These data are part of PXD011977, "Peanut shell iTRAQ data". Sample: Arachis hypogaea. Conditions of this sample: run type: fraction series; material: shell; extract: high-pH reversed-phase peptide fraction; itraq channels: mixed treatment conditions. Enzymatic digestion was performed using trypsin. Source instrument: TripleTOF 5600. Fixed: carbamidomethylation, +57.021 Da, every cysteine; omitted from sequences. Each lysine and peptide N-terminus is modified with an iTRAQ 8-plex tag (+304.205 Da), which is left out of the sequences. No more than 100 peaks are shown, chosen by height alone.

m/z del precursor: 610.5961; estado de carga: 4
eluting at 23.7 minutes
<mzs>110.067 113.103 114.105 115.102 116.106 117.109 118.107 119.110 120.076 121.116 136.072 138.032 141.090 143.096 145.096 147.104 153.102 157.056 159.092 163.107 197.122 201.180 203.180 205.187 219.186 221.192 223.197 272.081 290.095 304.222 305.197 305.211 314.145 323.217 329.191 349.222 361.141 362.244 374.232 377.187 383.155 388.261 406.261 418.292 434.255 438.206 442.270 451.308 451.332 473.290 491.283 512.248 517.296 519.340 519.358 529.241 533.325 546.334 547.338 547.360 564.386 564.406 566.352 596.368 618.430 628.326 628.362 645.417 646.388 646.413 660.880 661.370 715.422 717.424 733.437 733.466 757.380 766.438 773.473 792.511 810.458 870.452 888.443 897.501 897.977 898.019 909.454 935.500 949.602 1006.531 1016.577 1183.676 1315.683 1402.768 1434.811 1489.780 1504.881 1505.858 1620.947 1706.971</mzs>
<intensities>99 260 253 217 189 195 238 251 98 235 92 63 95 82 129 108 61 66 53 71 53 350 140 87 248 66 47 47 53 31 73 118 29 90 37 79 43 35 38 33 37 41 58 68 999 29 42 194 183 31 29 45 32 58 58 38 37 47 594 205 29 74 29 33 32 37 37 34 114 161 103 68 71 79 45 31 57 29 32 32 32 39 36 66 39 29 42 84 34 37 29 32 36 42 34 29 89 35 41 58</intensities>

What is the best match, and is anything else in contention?
1) ELVSSDALENEREVLK, high, 99%

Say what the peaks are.
y2 at 564.41; y4 at 792.51; y7 2+ at 596.37; y8 2+ at 660.88; y9 2+ at 717.42; y10 at 1504.88; y11 2+ at 810.46; y13 2+ at 897.50; b1 at 434.26; b2 at 547.34; b3 at 646.41; b4 at 733.44; b6 at 935.50; b7 at 1006.53; b4-H2O at 715.42; a1 at 406.26; a2 at 519.34; int ENER at 529.24; intact tag at 305.21; reporter at 113.10; reporter at 114.11; reporter at 115.10; reporter at 116.11; reporter at 117.11; reporter at 118.11; reporter at 119.11; reporter at 121.12

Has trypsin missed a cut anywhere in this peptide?
n = 1; after R12.

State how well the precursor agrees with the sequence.
Theory gives m/z 610.5942; the error is then +3.1 ppm.